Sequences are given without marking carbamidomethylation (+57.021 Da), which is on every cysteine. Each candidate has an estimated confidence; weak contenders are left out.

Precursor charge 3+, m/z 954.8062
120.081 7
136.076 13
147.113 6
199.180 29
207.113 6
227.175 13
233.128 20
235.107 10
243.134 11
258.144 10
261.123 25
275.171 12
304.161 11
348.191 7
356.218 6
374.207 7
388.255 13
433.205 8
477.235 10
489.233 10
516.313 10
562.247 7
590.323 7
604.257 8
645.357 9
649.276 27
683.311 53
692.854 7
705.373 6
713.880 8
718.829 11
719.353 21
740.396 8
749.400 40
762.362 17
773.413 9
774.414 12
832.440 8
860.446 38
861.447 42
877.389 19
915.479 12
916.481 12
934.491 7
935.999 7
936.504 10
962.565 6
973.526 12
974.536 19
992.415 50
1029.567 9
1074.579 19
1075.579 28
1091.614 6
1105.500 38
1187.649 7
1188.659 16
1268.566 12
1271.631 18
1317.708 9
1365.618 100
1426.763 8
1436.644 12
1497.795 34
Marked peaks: y2 304.161, y3 433.205, y4 562.247, y5 649.276, y6 762.362, y7 877.389, y8 992.415, y9 1105.500, y10 1268.566, y11 1365.618, y11^2+ 683.311, y12 1436.644, y12^2+ 718.829, b2 227.175, b8 962.565, b9 1091.614, b12 1426.763, b12^2+ 713.880, b13 1497.795, b13^2+ 749.400, b16^2+ 935.999, b9-NH3 1074.579, b12-NH3^2+ 705.373, b13-H2O^2+ 740.396, a2 199.180, int(PY-CO) 233.128, int(LE) 243.134, int(PY) 261.123, int(LLE) 356.218, int(PYI) 374.207, int(PYID) 489.233, int(PYIDD) 604.257, immonium F 120.081, immonium Y 136.076, b16^2+ isotope 936.504
Match: IIKDHLLEESTFAPYIDDLSEEQ[Deamidated]R 99%
PTMs: deamidation on Q23
Calculated mass: 2861.3971 Da
Explained intensity: 63%
Backbone bonds with an ion: 14 of 23
Taxon: Homo sapiens
Measured neutral mass: 2861.397 Da
Order taken from the database: K3-E8, S10-F12, Q23-R24
Likely interfering peptide: AYLELEITLSQEQIQK (2+), giving y1 147.113, b2 235.107, y2 275.171, b3 348.191, y3 388.255, b4 477.235, y4 516.313, y5 645.357, y6 773.413, b7 832.440, y7 860.446, y8 973.526

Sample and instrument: In terms of species, the sample is from Homo sapiens. For digestion, trypsin was used. The fragments were produced by HCD.